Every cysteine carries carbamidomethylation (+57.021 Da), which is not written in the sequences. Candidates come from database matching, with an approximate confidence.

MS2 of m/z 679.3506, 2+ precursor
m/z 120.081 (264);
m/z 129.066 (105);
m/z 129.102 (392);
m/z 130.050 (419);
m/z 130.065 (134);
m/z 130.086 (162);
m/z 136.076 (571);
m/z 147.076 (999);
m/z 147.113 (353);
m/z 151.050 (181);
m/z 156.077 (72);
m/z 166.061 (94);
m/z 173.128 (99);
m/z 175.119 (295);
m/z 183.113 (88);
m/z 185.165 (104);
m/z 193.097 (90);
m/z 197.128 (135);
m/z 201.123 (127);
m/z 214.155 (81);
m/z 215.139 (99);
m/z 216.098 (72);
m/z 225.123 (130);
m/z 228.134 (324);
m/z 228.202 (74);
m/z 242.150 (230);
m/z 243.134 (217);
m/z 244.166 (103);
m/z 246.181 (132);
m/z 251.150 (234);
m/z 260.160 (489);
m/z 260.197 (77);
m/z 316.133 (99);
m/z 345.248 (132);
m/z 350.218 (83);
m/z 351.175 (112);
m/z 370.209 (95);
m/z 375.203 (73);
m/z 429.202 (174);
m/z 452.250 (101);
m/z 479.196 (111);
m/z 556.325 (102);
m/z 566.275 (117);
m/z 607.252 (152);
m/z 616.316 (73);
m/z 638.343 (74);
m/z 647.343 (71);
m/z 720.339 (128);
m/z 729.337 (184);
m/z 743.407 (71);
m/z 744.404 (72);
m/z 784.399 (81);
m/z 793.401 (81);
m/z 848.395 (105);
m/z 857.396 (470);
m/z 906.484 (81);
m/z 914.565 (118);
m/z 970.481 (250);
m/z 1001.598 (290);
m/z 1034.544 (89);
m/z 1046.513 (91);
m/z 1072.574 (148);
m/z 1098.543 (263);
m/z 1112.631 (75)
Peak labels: y1-H2O+ = 129.066 | y1-NH3+ = 130.050 | imm(Y) = 136.076 | y1+ = 147.076 | y2-H2O+ = 242.150 | y2-NH3+ = 243.134 | b2+ = 251.150 | y2+ = 260.160 | internal PM(+15.99)A = 316.133 | y3-H2O+ = 370.209 | b7++ = 429.202 | internal PM(+15.99)AY = 479.196 | b5+ = 566.275 | internal PM(+15.99)AYQ = 607.252 | internal PM(+15.99)AYQL = 720.339 | b6+ = 729.337 | b7-CH4SO+ = 793.401 | b7+ = 857.396 | b8-CH4SO+ = 906.484 | b8+ = 970.481 | b9-CH4SO+ = 1034.544 | b9+ = 1098.543
Leading candidate: IHPM(+15.99)AYQLQLQ [99%]
PTMs: oxidation on M4
Precursor mass error: +0.5 ppm
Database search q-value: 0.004
From protein: Casein kinase II subunit beta (CSNK2B, P67870)
Protein's organism: Homo sapiens
Measured neutral mass: 1356.687 Da
Order not fixed by the main ion series: I1-H2, P3-A5

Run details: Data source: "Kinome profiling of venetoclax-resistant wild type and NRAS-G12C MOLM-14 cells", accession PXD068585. The biological source of the sample is Homo sapiens. Conditions of this sample: strain: MOLM-14; material: cells; genotype: NRAS G12C; extract: multiplexed kinase inhibitor bead enrichment. Digestion: trypsin. Peptides were fragmented with HCD and the spectra were recorded on Q Exactive HF.